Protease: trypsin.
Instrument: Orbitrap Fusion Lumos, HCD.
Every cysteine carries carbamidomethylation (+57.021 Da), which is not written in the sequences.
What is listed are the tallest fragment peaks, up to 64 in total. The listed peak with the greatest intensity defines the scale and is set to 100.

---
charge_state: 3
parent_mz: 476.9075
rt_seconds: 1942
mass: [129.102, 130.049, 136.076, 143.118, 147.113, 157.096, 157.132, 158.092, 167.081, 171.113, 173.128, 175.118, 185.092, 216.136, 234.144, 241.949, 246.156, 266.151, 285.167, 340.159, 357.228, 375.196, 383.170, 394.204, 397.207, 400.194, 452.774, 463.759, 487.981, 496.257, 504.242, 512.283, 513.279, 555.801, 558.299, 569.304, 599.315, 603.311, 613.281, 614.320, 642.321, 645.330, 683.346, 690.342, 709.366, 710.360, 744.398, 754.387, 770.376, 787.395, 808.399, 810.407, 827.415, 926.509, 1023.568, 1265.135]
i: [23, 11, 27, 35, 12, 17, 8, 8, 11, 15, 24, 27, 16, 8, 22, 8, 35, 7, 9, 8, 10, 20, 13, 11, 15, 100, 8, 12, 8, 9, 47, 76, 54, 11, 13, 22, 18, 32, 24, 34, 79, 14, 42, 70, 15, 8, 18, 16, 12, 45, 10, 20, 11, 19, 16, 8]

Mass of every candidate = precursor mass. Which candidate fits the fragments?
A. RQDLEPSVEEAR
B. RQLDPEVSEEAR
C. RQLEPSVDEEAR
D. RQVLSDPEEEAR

Option A. Matches (b and y ions) = 12 for A, 7 for B, 5 for C and 5 for D.

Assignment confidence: firm
Assignments:
157.10	internal-PS-CO
158.09	y1-NH3
167.08	internal-PS-H2O
175.12	y1
185.09	internal-PS
246.16	y2
285.17	b2
375.20	y3
383.17	b3-NH3
394.20	y7^2
400.19	b3
496.26	b4-NH3
504.24	y4
513.28	b4
603.31	y5
613.28	internal-PSVEEA
642.32	b5
690.34	y6
770.38	y7-NH3
787.40	y7
808.40	b7-H2O